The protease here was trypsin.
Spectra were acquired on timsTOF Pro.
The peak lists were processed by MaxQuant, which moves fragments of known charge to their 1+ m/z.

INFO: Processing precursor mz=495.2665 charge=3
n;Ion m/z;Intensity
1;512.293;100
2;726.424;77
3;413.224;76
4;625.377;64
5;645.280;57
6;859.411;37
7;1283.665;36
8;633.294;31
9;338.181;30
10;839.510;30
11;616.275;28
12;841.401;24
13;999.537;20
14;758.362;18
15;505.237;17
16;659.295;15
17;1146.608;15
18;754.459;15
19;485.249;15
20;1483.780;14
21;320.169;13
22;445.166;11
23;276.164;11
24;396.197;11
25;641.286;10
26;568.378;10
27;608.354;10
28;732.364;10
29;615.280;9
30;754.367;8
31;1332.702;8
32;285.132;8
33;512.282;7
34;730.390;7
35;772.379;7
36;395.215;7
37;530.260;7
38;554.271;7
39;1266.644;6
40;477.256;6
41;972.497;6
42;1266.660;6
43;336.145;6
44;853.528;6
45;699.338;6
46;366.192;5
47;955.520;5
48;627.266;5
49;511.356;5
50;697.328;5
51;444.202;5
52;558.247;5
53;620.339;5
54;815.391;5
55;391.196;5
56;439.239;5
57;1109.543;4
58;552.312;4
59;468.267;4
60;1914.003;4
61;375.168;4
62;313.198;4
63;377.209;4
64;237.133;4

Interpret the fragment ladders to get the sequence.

At charge 3+, a precursor m/z of 495.2665 gives a neutral mass of 1482.778 Da.

Here is the y series, read from the C-terminus and starting from water plus a proton (19.018):
y2 276.164: +257.146 = a gap consistent with E + K, or R + T
y3 413.224: +137.060 = H
y4 512.293: +99.069 = V
y5 625.377: +113.084 = L/I
y6 726.424: +101.047 = T
y7 839.510: +113.086 = L/I
y8 999.537: +160.027 = C(+57.02)
y9 1146.608: +147.071 = F
y10 1283.665: +137.057 = H
Subtracting the last y ion from MH+: 200.12 = a gap consistent with L/I + S, or T + V

b ions, from the N-terminus, starting at a proton (1.007):
b(n) 338.181: +337.174 = an unread stretch
b(n) 485.249: +147.068 = F
b(n) 645.280: +160.031 = C(+57.02)
b(n) 758.362: +113.082 = L/I
b(n) 859.411: +101.049 = T
b(n) 972.497: +113.086 = L/I

Partial sequence: [gap 200.12]HFC(cam)LTLVH[gap 257.146]. Leu and Ile weigh the same, so both are written L.

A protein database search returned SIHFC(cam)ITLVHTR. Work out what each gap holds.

200.12 Da is SI, whose residues add up to 200.116.
257.146 Da is TR, whose residues add up to 257.149.
Total: 1482.777 Da calculated, 1482.778 Da from the precursor.

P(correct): 99%
Explained peaks: 276.164 y2 +TR | 413.224 y3 +H | 512.293 y4 +V | 625.377 y5 +L | 726.424 y6 +T | 839.510 y7 +I | 999.537 y8 +C(cam) | 1146.608 y9 +F | 1283.665 y10 +H | 338.181 b3 +SIH | 485.249 b4 +F | 645.280 b5 +C(cam) | 758.362 b6 +I | 859.411 b7 +T | 972.497 b8 +L | 395.215 y3-H2O | 396.197 y3-NH3 | 608.354 y5-NH3 | 1266.644 y10-NH3 | 320.169 b3-H2O | 627.266 b5-H2O | 841.401 b7-H2O | 1483.780 precursor | 237.133 internal-VH | 285.132 internal-HF | 375.168 internal-C(cam)IT | 445.166 internal-HFC(cam) | 558.247 internal-IHFC(cam)